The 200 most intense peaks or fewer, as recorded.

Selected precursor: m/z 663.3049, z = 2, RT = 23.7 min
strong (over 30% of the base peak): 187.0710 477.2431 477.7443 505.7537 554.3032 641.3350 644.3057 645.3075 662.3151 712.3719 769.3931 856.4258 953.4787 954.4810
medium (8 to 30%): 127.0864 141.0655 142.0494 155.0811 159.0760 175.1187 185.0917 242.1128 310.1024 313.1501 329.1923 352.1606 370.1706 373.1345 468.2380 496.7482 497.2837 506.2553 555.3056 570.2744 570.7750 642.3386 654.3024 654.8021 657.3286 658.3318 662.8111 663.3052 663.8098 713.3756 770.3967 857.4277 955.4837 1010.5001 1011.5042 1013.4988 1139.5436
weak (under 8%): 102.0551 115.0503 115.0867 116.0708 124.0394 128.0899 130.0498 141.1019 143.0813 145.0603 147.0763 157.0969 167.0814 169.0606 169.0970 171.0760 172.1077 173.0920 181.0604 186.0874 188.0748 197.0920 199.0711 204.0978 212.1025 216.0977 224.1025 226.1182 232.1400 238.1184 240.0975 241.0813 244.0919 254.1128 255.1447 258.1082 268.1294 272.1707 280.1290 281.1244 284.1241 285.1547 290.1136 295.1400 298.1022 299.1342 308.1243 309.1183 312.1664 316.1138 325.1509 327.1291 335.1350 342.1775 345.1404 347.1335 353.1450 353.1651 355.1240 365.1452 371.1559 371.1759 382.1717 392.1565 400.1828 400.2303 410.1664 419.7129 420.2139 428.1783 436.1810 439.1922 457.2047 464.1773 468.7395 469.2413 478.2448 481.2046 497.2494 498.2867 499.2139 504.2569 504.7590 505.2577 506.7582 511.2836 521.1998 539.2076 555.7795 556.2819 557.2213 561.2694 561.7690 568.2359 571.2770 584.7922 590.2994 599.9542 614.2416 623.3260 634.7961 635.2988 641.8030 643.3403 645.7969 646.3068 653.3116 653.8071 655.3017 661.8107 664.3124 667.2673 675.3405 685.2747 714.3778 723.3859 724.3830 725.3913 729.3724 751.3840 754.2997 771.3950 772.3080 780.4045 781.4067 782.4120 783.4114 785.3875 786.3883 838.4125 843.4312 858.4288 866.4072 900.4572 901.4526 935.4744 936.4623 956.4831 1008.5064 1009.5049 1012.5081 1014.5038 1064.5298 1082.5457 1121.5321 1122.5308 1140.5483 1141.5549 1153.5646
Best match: GEQ(+0.98)GPSGASGPAGPR
Probability: 99%
Mods: deamidation on Q3
Precursor error: -4.2 ppm
Backbone bonds with an ion: 14 of 14
Taxon: Homo sapiens
Measured neutral mass: 1324.595 Da
Stretches of unproven order: none
What each peak is:
m/z 102.0551: imm. E
m/z 127.0864: internal-GP-28
m/z 128.0899: internal-GP-28 isotope
m/z 141.1019: internal-PA-28
m/z 145.0603: internal-SG
m/z 155.0811: internal-GP
m/z 157.0969: internal-PS-28
m/z 159.0760: a2
m/z 167.0814: internal-PS-18
m/z 169.0606: b2-18
m/z 169.0970: internal-PA
m/z 175.1187: y1
m/z 185.0917: internal-PS
m/z 187.0710: b2
m/z 188.0748: b2 isotope
m/z 216.0977: internal-SGA
m/z 224.1025: internal-GPS-18
m/z 226.1182: internal-GPA
m/z 242.1128: internal-GPS
m/z 255.1447: y2-17
m/z 272.1707: y2
m/z 284.1241: internal-Q(+0.98)GP
m/z 298.1022: b3-18
m/z 299.1342: internal-GPSG
m/z 312.1664: y3-17
m/z 313.1501: internal-PSGA
m/z 316.1138: b3
m/z 329.1923: y3
m/z 345.1404: a4
m/z 355.1240: b4-18
m/z 371.1559: internal-Q(+0.98)GPS
m/z 373.1345: b4
m/z 400.1828: internal-PSGAS
m/z 400.2303: y4
m/z 419.7129: y10-18^2+
m/z 420.2139: y10-18^2+ isotope
m/z 457.2047: internal-PSGASG
m/z 468.2380: y11-18^2+
m/z 468.7395: y11-18^2+ isotope
m/z 477.2431: y11^2+
m/z 477.7443: y11^2+ isotope
m/z 478.2448: y11^2+ 2nd isotope
m/z 496.7482: y12-18^2+
m/z 497.2494: y12-18^2+ isotope
m/z 497.2837: y5
m/z 498.2867: y5 isotope
m/z 505.7537: y12^2+
m/z 506.2553: y12^2+ isotope
m/z 506.7582: y12^2+ 2nd isotope
m/z 539.2076: b6-18
m/z 554.3032: y6
m/z 555.3056: y6 isotope
m/z 557.2213: b6
m/z 561.2694: y13-18^2+
m/z 561.7690: y13-18^2+ isotope
m/z 570.2744: y13^2+
m/z 570.7750: y13^2+ isotope
m/z 571.2770: y13^2+ 2nd isotope
m/z 614.2416: b7
m/z 623.3260: y7-18
m/z 634.7961: y14^2+
m/z 635.2988: y14^2+ isotope
m/z 641.3350: y7
m/z 642.3386: y7 isotope
m/z 643.3403: y7 2nd isotope
m/z 654.3024: prec-18^2+
m/z 654.8021: prec-18^2+ isotope
m/z 655.3017: prec-18^2+ 2nd isotope
m/z 663.3052: prec^2+
m/z 663.8098: prec^2+ isotope
m/z 664.3124: prec^2+ 2nd isotope
m/z 667.2673: b8-18
m/z 685.2747: b8
m/z 712.3719: y8
m/z 713.3756: y8 isotope
m/z 714.3778: y8 2nd isotope
m/z 751.3840: y9-18
m/z 754.2997: b9-18
m/z 769.3931: y9
m/z 770.3967: y9 isotope
m/z 771.3950: y9 2nd isotope
m/z 772.3080: b9
m/z 838.4125: y10-18
m/z 856.4258: y10
m/z 857.4277: y10 isotope
m/z 858.4288: y10 2nd isotope
m/z 935.4744: y11-18
m/z 953.4787: y11
m/z 954.4810: y11 isotope
m/z 955.4837: y11 2nd isotope
m/z 956.4831: y11 3rd isotope
m/z 1010.5001: y12
m/z 1011.5042: y12 isotope
m/z 1012.5081: y12 2nd isotope
m/z 1121.5321: y13-18
m/z 1122.5308: y13-18 isotope
m/z 1139.5436: y13
m/z 1140.5483: y13 isotope
m/z 1141.5549: y13 2nd isotope

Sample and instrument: The sample was prepared from Homo sapiens. Archaeological human dental calculus was analysed by shotgun proteomics to detect the milk protein beta-lactoglobulin as a marker of dairy consumption. Samples come from diverse historic populations, and were analysed at several laboratories. Sample details: material: archaeological dental calculus. Fragmentation | HCD.